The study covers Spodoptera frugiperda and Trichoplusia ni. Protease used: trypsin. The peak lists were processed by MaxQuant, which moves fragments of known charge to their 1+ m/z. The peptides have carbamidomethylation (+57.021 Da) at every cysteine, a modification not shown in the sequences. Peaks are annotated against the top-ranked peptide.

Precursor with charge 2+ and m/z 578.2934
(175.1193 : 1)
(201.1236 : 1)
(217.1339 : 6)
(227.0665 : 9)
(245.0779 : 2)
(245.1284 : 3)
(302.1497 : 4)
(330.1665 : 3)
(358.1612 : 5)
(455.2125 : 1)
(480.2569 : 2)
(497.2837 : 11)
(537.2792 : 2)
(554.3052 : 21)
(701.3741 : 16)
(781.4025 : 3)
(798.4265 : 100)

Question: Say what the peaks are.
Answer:
  175.1193 y1
  497.2837 y4
  554.3052 y5
  701.3741 y6
  798.4265 y7
  245.0779 b2
  358.1612 b3
  455.2125 b4
  480.2569 y4-NH3
  537.2792 y5-NH3
  781.4025 y7-NH3
  227.0665 b2-H2O
  330.1665 a3
  217.1339 internal PF-CO
  245.1284 internal PF
  302.1497 internal PFG

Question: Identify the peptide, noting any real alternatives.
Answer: (+42.01)-SDLPFGPPQR
How sure: confident

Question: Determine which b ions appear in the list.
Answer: b2, b3 and b4.

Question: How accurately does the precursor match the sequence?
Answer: Theoretical m/z = 578.2933, thus error = +0.2 ppm.

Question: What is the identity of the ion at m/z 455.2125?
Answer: The ion b4 accounts for m/z 455.2125: the first 4 residues (SDLP), charge 1+.